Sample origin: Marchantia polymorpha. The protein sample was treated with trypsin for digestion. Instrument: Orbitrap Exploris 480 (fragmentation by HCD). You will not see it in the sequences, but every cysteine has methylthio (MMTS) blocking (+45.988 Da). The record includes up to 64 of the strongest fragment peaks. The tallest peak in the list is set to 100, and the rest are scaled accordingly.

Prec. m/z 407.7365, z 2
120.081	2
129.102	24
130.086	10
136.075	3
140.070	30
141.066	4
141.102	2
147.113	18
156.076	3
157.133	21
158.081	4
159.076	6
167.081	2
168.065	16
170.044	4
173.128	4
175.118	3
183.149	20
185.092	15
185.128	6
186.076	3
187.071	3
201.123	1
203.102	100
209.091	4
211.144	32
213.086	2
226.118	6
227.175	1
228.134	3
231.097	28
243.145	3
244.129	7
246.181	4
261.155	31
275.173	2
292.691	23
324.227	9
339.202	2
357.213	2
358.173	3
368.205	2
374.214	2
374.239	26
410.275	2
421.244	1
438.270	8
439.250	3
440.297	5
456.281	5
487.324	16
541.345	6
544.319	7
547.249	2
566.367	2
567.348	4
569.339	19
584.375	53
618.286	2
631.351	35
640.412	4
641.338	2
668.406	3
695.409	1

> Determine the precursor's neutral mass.
Using (m/z − 1.00728) × 2, the mass is 813.458 Da.

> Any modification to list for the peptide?
Nope.

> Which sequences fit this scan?
TEPLLNK (confidence 0.99)

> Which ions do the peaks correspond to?
- 203.102: a2
- 584.375: y5
- 211.144: internal PL
- 261.155: y2
- 231.097: b2
- 374.239: y3
- 129.102: y1-H2O
- 292.691: y5++
- 183.149: internal PL-CO
- 147.113: y1
- 487.324: y4
- 130.086: y1-NH3
- 324.227: internal PLL
- 438.270: internal PLLN
- 244.129: y2-NH3
- 567.348: y5-NH3
- 228.134: internal LN
- 243.145: y2-H2O
- 213.086: b2-H2O
- 357.213: y6++
- 227.175: internal LL
- 695.409: y6-H2O

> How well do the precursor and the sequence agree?
With a calculated m/z of 407.7371, the error comes to -1.4 ppm.

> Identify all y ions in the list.
y1, y2, y3, y4, y5 and y6.